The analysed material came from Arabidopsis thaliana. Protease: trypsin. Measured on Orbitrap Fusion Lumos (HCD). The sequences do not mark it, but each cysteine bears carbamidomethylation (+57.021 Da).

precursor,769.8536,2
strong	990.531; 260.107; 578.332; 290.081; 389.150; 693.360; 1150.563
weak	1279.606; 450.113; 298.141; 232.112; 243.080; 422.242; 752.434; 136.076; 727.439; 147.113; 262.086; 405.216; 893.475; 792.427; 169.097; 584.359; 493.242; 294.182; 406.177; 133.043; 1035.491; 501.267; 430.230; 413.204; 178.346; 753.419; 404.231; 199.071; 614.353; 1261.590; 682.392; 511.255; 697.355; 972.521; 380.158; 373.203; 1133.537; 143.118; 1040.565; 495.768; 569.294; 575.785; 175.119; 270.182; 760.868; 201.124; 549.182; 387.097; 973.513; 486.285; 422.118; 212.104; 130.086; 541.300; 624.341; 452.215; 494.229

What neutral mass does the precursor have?
1537.693 Da, the result of (m/z minus 1.00728) times 2.

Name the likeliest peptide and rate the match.
VCECPTVDGVQFK
Certainty: very strong, 99%

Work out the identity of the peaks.
y9 990.531
b2 260.107
y5 578.332
int. CE 290.081
b3 389.150
y6 693.360
y10 1150.563
y11 1279.606
int. CEC 450.113
a2 232.112
y3 422.242
y1 147.113
int. CE-CO 262.086
y3-NH3 405.216
y8 893.475
y7 792.427
y2 294.182
imm. C(cam) 133.043
int. PTVD 413.204
y3-H2O 404.231
y11-H2O 1261.590
y9-H2O 972.521
y10-NH3 1133.537
y9++ 495.768
int. PTVDGV 569.294
y10++ 575.785
int. TV 201.124
b4 549.182
y1-NH3 130.086

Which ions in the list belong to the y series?
y1, y2, y3, y5, y6, y7, y8, y9, y10 and y11.

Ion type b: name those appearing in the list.
b2, b3 and b4.